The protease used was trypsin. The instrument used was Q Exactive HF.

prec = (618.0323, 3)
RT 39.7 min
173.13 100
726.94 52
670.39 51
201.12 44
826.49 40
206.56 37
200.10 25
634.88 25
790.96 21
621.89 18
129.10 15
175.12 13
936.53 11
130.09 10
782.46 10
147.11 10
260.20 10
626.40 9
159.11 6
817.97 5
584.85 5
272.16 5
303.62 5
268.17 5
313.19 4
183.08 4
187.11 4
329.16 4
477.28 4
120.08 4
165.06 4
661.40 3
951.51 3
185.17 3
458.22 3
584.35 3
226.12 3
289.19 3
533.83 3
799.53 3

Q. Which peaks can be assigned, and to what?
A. y1 175.12 | y5 626.40 | y9^2 477.28 | y10^2 533.83 | y12^2 634.88 | y13^2 670.39 | y14^2 726.94 | y15^2 790.96 | y16^2 826.49 | b2 201.12 | b3 272.16 | y9-17 936.53 | y13-18^2 661.40 | y15-17^2 782.46 | y16-17^2 817.97 | a2 173.13 | int AQ 200.10 | int IAQ 313.19

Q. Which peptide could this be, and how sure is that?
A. SIAQLATTIGGGRPILQR (0.99)

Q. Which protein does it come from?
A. Oxidoreductase (PF0276, Q8U421), residues 320 to 337.

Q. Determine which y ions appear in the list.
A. y1, y5, y9, y10, y12, y13, y14, y15 and y16.